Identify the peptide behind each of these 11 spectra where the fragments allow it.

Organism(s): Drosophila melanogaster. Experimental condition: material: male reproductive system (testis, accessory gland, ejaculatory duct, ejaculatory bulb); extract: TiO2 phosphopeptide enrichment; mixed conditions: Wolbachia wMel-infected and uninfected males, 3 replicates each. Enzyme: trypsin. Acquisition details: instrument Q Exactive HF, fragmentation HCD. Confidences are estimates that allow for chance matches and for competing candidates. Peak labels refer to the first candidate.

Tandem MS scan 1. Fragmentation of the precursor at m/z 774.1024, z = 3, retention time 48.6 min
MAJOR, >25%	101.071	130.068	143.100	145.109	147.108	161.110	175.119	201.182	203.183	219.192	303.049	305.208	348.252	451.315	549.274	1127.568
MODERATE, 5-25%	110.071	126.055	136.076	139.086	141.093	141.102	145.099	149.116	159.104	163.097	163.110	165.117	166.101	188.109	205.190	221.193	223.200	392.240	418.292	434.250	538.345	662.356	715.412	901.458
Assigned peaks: 175.119 (y1); 715.412 (y6); 901.458 (y8); 1127.568 (y10); 434.250 (b1); 549.274 (b2); 662.356 (b3); 101.071 (imm. Q); 305.208 (cleaved tag)
Proposed sequence: (+304.21)-EDLK(+304.21)VPEGELGEQLR (confidence 99%)
Elemental formula: C87[13C]14H170N26[15N]2O33
Matched intensity: 21%
Source protein: Eukaryotic translation initiation factor 5A (eEF5, Q9GU68)
Order taken from the database: K4-V5, P6-E7, G8-E9, L10-L14

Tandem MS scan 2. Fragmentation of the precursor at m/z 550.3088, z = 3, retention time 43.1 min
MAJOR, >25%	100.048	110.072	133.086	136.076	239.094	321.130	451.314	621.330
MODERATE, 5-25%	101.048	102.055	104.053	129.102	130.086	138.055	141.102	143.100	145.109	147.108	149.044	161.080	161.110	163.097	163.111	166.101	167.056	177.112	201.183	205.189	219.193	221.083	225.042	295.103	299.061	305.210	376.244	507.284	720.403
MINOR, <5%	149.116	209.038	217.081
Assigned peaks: 451.314 (y1); 376.244 (b1); 507.284 (b2); 621.330 (b3); 720.403 (b4); 102.055 (imm. E); 104.053 (imm. M); 136.076 (imm. Y); 305.210 (cleaved tag)
Proposed sequence: (+304.21)-AMNVYSEVK(+304.21) (confidence 98%)
Elemental formula: C59[13C]14H121N17[15N]2O21S
Matched intensity: 23%
Source protein: ATP synthase subunit b, mitochondrial (ATPsynB, Q94516)
Order taken from the database: Y5-V8

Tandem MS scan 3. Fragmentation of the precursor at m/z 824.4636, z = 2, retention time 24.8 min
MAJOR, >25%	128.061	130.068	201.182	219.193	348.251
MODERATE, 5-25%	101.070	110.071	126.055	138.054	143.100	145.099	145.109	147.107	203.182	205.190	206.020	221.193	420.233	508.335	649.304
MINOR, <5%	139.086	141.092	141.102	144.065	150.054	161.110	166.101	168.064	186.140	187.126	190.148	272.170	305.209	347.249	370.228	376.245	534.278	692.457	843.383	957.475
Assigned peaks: 508.335 (y2); 692.457 (y4); 420.233 (b1); 534.278 (b2); 649.304 (b3); 843.383 (b5); 110.071 (imm. H); 305.209 (cleaved tag)
Proposed sequence: (+304.21)-DNDGHLALGK(+304.21) (confidence 90%)
Elemental formula: C57[13C]14H118N20[15N]2O22
Matched intensity: 10%
Source protein: Glutathione S-transferase S1 (GstS1, P41043)
Order taken from the database: G4-H5, A7-L8, G9-K10

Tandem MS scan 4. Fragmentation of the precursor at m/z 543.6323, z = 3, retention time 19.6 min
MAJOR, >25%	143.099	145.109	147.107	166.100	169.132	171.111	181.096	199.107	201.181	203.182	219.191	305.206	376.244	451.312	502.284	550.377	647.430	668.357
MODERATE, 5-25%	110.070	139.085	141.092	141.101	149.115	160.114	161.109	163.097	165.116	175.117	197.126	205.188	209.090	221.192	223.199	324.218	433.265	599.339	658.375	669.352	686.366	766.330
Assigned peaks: 451.312 (y1); 550.377 (y2); 647.430 (y3); 324.218 (y3++); 376.244 (b1); 433.265 (b2); 502.284 (b3-H3PO4); 599.339 (b4-H3PO4); 686.366 (b5-H3PO4); 766.330 (b5-H2O); 305.206 (cleaved tag)
Proposed sequence: (+304.21)-AGS(+79.97)PSPTPVK(+304.21) (confidence 98%)
Elemental formula: C55[13C]14H118N17[15N]2O23P
Matched intensity: 33%
Order taken from the database: S3-T7

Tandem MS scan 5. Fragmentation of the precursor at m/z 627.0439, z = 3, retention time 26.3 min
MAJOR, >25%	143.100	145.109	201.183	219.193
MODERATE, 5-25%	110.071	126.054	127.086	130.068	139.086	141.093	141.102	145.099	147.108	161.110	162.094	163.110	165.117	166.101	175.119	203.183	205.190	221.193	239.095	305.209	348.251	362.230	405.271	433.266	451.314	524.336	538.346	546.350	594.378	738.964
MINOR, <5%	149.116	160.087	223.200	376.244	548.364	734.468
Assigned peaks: 451.314 (y1); 538.346 (y2); 734.468 (y4); 362.230 (b1); 433.266 (b2); 546.350 (b3); 524.336 (b5-H3PO4++); 405.271 (a2); 594.378 (precursor-H3PO4+++); 305.209 (cleaved tag)
Proposed sequence: (+304.21)-GALK(+304.21)S(+79.97)PVSK(+304.21) (confidence 99%)
Elemental formula: C60[13C]21H144N20[15N]3O24P
Matched intensity: 20%
Order taken from the database: K4-S5, P6-V7

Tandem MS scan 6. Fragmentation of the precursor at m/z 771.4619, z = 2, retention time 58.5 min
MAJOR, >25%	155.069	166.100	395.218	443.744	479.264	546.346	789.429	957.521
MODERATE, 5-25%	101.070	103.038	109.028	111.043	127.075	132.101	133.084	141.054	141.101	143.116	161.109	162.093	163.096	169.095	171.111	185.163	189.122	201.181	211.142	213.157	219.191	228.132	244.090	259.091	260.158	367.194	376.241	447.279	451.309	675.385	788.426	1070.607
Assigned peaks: 132.101 (y1); 189.122 (y2); 260.158 (y3); 376.241 (b1); 447.279 (b2); 546.346 (b3); 675.385 (b4); 789.429 (b5); 957.521 (b7); 1070.607 (b8); 171.111 (y2-H2O); 228.132 (int(VAG))
Proposed sequence: (+304.21)-AAVENPAIIVAGL (confidence 99%)
Elemental formula: C63[13C]7H120N17[15N]O20
Matched intensity: 42%
Source protein: Dihydrolipoyllysine-residue succinyltransferase component of 2-oxoglutarate dehydrogenase complex, mitochondrial (Dlst, Q9VGQ1)
Order taken from the database: P6-A7, I9-V10

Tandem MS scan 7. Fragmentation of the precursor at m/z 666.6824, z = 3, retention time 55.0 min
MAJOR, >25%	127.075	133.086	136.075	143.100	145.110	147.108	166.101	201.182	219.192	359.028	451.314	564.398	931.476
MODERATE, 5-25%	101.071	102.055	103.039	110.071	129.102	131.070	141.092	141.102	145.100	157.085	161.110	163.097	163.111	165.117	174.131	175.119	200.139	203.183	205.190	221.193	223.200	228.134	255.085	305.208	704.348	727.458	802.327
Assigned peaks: 451.314 (y1); 564.398 (y2); 727.458 (y3); 802.327 (b4); 704.348 (b4-H3PO4); 931.476 (b6-H3PO4); 101.071 (imm. Q); 102.055 (imm. E); 136.075 (imm. Y)
Proposed sequence: (+304.21)-SQS(+79.97)DLNLEYLK(+304.21) (confidence 75%); else (+304.21)-S(+79.97)QSDLNLEYLK(+304.21) (confidence 25%)
The peaks do not settle the modification site.

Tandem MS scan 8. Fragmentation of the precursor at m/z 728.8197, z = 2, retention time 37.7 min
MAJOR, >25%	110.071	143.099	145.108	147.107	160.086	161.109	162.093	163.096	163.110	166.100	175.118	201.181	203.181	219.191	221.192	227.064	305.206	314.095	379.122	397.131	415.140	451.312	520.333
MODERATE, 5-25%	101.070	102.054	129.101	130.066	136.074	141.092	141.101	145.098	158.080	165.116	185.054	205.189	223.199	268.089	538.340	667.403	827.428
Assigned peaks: 451.312 (y1); 520.333 (y2-H3PO4); 667.403 (y3-H3PO4); 827.428 (y4-H3PO4); 227.064 (b2-H2O); 314.095 (b3-H2O); 415.140 (b4-H2O); 102.054 (a1)
Proposed sequence: (+42.01)-SDSTVC(+57.02)FS(+79.97)K(+304.21) (confidence 90%)
Elemental formula: C51[13C]7H94N14[15N]O24PS
Matched intensity: 22%
Source protein: GH28351p (BcDNA:GH28351, Q9VI08)
Order taken from the database: S1-S8

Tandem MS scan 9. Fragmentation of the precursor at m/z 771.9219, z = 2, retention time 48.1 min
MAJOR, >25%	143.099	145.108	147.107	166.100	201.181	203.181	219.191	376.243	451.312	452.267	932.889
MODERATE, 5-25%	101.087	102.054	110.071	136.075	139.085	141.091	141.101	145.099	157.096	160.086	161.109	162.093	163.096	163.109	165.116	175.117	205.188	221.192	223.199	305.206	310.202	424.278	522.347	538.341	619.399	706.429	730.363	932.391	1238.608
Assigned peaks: 451.312 (y1); 538.341 (y2); 730.363 (b3); 424.278 (a1); 136.075 (imm. Y)
Proposed sequence: (+304.21)-FYDQFSK(+304.21) (confidence 90%)
Elemental formula: C59[13C]14H107N15[15N]2O19
Matched intensity: 11%
Source protein: Heat shock protein 83 (Hsp83, P02828)
Order taken from the database: F1-D3, Q4-F5

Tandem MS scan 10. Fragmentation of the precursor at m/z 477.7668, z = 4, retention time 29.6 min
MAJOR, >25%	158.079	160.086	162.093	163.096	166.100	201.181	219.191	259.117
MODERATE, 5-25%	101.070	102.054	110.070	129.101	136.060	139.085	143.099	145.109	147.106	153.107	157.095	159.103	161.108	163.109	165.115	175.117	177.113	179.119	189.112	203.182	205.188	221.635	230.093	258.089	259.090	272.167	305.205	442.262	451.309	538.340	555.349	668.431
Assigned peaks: 451.309 (y1); 538.340 (y2); 555.349 (b2); 668.431 (b3); 102.054 (imm. E); 110.070 (imm. H)
Proposed sequence: (+304.21)-HLIPC(+57.02)ATSGESK(+304.21) (confidence 90%)
Elemental formula: C68[13C]14H138N22[15N]2O25S
Matched intensity: 14%
Order taken from the database: H1-L2, P4-E10

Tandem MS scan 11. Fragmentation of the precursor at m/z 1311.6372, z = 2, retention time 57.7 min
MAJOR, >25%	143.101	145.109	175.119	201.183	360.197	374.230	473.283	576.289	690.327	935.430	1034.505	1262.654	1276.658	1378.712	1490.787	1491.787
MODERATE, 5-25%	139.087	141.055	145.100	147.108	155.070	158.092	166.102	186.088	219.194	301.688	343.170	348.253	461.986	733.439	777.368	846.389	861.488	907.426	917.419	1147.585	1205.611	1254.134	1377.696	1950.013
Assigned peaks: 175.119 (y1); 360.197 (y3); 473.283 (y4); 733.439 (y6); 861.488 (y7); 1205.611 (y10); 1276.658 (y11); 1377.696 (y12); 1490.787 (y13); 158.092 (y1-NH3); 343.170 (y3-NH3); 576.289 (b3-H3PO4); 690.327 (b4-H3PO4); 777.368 (b5-H3PO4); 935.430 (b7-H3PO4); 1034.505 (b8-H3PO4); 1147.585 (b9-H3PO4); 1262.654 (precursor-H3PO4++); 186.088 (int(AN)); 1378.712 (y12 13C); 1491.787 (y13 13C)
Proposed sequence: (+304.21)-S(+79.97)SDNSSAVLTANTEQFIIGQR (confidence 90%); else (+304.21)-SS(+79.97)DNSSAVLTANTEQFIIGQR (confidence 10%)
The peaks do not settle the modification site.
Elemental formula: C100[13C]7H177N31[15N]O42P
Matched intensity: 65%
Source protein: RE02410p (CLIP-190-RC, E6PBX3)
Order taken from the database: S1-V8, N12-E14, F16-I17, G19-Q20